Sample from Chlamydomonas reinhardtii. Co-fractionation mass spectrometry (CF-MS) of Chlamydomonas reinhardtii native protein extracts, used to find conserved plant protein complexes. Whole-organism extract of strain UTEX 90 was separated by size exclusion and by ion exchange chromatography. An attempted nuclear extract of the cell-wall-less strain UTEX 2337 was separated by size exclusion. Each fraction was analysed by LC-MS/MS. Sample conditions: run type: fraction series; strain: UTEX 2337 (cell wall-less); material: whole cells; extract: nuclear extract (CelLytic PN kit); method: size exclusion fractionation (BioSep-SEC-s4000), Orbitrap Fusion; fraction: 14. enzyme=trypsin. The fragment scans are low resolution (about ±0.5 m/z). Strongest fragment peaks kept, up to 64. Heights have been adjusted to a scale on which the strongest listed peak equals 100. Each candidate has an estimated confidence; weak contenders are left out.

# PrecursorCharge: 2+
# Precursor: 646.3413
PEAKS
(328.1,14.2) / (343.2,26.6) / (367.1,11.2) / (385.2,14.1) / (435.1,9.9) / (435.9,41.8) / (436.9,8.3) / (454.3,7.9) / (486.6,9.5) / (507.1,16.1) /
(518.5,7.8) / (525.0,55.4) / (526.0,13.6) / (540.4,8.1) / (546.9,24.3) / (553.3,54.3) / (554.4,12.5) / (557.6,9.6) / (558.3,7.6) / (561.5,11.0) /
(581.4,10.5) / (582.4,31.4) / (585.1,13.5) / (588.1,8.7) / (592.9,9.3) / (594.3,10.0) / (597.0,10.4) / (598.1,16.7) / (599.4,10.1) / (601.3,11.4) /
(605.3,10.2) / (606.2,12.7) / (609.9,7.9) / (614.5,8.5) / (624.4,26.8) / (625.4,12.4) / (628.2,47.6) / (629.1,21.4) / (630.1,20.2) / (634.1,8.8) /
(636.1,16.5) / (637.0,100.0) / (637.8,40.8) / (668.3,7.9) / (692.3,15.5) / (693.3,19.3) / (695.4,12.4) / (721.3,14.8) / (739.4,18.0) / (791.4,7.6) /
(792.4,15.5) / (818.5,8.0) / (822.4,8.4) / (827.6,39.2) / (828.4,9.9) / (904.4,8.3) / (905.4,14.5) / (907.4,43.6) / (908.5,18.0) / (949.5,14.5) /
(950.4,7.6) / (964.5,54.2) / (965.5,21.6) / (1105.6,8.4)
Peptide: GAAGAGPDAAPLPAR
Reliability: 99%
Other contenders: none in contention
Mods: none
Explained intensity: 47%
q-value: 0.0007
From protein: Uncharacterized protein (CHLRE_09g395769v5, A0A2K3DEL0)
Residues: 2759-2773
Organism: Chlamydomonas reinhardtii
Precursor neutral mass: 1290.668 Da
Stretches of unproven order: G1-A2, P7-D8, P11-L12, P13-R15
Fragment annotation:
328.1 b5+
343.2 y3+
385.2 b6+
518.5 y11++
546.9 y12++
553.3 y5+
554.4 y5+ isotope
582.4 y13++
624.4 y6+
625.4 y6+ isotope
637.0 precursor-H2O++
668.3 b9+
695.4 y7+
721.3 b10-H2O+
739.4 b10+
792.4 y8-H2O+
818.5 b11-H2O+
907.4 y9+
908.5 y9+ isotope
949.5 b12+
950.4 b12+ isotope
964.5 y10+
965.5 y10+ isotope